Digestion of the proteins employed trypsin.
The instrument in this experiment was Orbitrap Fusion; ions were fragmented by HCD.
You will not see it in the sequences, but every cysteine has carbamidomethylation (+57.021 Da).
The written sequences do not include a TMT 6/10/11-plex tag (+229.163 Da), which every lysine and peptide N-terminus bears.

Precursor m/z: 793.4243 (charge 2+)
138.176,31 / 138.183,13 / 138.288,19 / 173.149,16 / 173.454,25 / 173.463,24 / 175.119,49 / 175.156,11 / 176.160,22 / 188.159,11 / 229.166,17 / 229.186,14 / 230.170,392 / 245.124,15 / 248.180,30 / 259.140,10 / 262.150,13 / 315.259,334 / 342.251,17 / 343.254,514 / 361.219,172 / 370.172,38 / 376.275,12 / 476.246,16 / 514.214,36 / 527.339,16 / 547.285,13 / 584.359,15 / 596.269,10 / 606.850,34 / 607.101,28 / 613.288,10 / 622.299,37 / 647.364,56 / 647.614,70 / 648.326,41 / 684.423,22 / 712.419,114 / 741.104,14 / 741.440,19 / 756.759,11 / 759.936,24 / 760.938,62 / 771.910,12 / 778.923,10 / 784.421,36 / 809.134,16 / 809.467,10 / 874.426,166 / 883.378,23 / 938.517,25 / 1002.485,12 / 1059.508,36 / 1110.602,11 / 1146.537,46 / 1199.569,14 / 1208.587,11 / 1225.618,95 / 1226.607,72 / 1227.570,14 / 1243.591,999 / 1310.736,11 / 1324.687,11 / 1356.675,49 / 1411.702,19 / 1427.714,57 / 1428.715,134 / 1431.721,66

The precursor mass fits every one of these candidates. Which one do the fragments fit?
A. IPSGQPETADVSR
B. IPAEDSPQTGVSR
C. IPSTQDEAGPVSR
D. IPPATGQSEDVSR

Best fit: A
Matched b and y ions per candidate: 21 for A, 10 for B, 12 for C and 12 for D.

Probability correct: 99%
Fragment ions: 175.119 y1+, 230.170 whole tag, 245.124 y2-NH3+, 262.150 y2+, 315.259 a1+, 343.254 b1+, 361.219 y3+, 370.172 internal-PSGQ, 476.246 y4+, 514.214 internal-PETAD, 527.339 b3+, 547.285 y5+, 584.359 b4+, 596.269 internal-PSGQPE, 613.288 y12-H2O++, 622.299 y12++, 648.326 y6+, 684.423 a5+, 712.419 b5+, 784.421 prec-H2O++, 809.467 b6+, 874.426 y8+, 938.517 b7+, 1002.485 y9+, 1059.508 y10+, 1110.602 b9+, 1146.537 y11+, 1208.587 b10-NH3+, 1225.618 b10+, 1243.591 y12+, 1324.687 b11+